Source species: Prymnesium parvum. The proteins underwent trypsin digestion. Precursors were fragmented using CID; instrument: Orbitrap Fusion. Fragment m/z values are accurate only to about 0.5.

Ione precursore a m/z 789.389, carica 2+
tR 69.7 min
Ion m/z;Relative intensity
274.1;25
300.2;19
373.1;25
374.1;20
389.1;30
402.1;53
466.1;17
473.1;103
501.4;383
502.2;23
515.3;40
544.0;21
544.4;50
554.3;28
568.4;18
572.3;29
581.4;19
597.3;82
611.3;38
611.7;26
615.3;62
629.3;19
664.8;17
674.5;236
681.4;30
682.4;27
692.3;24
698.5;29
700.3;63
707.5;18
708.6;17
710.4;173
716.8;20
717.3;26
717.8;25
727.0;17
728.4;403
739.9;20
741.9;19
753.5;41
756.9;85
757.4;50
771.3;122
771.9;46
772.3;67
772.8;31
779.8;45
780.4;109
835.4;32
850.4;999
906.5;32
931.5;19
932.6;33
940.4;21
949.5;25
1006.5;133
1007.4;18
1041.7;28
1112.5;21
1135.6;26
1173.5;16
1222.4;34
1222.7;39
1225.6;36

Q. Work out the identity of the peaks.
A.
544.4	a5
554.3	b5-H2O
572.3	b5
611.3	b6-H2O
710.4	b7-H2O
728.4	b7
753.5	y6
780.4	parent-H2O++
850.4	y7
932.6	y8-NH3
949.5	y8
1006.5	y9
1007.4	y9 isotope
1135.6	y10
1222.7	y11

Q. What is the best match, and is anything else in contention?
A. ELISEGVPGQYTER - firm, 99%

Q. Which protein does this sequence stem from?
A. EF-hand domain-containing protein (AB1Y20_021297, A0AB34JHW1), residues 63 to 76.

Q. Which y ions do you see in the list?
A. y6, y7, y8, y9, y10 and y11.

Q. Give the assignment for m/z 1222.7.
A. m/z 1222.7 corresponds to y11, i.e. the last 11 residues (SEGVPGQYTER), charge 1+.